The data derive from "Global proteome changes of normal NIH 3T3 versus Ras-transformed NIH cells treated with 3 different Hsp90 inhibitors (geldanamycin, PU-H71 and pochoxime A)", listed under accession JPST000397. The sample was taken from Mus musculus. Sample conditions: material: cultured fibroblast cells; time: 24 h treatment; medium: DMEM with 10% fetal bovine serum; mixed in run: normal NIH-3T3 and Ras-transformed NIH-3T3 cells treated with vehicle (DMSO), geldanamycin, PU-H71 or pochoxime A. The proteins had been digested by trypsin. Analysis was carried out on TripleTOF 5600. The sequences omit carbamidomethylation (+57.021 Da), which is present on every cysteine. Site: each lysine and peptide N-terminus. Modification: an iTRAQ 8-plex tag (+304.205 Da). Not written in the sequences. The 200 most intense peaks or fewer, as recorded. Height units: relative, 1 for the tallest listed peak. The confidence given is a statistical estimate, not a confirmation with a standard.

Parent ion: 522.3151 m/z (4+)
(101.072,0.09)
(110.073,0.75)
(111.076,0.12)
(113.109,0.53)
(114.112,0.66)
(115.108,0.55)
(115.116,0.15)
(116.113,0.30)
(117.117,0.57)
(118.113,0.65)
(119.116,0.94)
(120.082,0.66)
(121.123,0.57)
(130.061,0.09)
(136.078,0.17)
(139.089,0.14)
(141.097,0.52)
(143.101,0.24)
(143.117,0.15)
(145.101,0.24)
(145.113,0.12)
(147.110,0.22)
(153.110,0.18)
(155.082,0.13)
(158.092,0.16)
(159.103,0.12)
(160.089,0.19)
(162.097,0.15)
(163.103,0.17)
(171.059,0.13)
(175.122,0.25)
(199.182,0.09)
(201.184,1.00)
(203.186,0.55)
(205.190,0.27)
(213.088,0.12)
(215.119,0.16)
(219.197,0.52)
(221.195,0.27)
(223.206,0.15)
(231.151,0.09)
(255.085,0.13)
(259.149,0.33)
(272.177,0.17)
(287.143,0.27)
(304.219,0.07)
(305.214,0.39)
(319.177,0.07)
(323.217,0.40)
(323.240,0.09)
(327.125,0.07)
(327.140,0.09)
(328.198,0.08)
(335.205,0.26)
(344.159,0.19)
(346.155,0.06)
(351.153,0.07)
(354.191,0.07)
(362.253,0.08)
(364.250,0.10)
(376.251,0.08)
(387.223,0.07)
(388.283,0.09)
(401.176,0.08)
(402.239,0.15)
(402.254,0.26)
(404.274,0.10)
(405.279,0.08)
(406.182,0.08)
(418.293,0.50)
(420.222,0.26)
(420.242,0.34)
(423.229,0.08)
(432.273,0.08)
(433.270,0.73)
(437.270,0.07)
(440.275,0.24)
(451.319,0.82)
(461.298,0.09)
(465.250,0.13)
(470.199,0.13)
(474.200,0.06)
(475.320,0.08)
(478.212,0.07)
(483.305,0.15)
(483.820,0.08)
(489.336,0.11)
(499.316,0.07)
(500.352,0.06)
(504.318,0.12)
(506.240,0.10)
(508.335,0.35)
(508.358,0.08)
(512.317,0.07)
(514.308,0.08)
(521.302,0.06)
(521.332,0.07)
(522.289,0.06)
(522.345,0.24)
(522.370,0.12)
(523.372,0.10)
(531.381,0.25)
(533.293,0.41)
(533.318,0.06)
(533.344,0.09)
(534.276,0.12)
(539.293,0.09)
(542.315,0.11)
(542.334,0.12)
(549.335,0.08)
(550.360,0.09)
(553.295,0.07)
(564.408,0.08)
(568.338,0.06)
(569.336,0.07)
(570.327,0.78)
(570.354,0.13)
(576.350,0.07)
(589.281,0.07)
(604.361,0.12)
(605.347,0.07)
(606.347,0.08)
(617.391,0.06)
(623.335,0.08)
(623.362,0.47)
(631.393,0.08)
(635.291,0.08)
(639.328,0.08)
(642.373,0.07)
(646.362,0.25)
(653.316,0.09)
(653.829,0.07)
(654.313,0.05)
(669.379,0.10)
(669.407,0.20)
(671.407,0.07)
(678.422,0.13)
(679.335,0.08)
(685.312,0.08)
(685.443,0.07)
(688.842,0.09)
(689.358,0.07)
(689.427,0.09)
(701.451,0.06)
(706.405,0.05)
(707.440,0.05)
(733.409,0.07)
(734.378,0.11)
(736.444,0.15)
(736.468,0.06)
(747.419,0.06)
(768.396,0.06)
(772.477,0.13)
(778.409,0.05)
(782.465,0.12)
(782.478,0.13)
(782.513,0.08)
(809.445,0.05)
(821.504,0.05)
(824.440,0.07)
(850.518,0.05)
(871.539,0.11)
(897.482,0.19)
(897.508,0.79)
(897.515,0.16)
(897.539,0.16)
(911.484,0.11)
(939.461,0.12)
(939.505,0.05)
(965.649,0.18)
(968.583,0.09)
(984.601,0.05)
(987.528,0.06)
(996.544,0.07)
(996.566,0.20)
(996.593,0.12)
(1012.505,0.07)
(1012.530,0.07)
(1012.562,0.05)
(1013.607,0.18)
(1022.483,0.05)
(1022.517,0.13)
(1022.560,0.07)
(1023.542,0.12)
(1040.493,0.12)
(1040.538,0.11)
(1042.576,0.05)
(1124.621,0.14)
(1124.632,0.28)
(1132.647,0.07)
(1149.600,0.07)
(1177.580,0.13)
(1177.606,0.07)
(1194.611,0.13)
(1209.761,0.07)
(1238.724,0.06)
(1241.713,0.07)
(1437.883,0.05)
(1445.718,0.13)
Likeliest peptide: QHVIDVQILIDGK (0.99)
Chemical formula: C80[13C]14H160N24[15N]2O26
Theoretical neutral mass: 2085.2407 Da
Error: -4.5 ppm
Intensity explained: 33%
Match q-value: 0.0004
Protein: Dystonin (Dst, Q91ZU6)
Position in protein: 443-455
Precursor neutral mass: 2085.231 Da
Ions assigned: 451.32 y_1 +K; 508.34 y_2 +G; 623.36 y_3 +D; 736.44 y_4 +I; 433.27 b_1 +Q; 570.33 b_2 +H; 669.41 b_3 +V; 335.21 b_3++; 782.48 b_4 +I; 897.51 b_5 +D; 996.57 b_6 +V; 1124.63 b_7 +Q; 605.35 y_3-H2O; 606.35 y_3-NH3; 553.30 b_2-NH3; 542.33 a_2; 968.58 a_6; 110.07 imm H; 113.11 reporter; 114.11 reporter; 115.11 reporter; 115.12 reporter; 116.11 reporter; 117.12 reporter; 118.11 reporter; 119.12 reporter; 121.12 reporter; 111.08 imm H iso1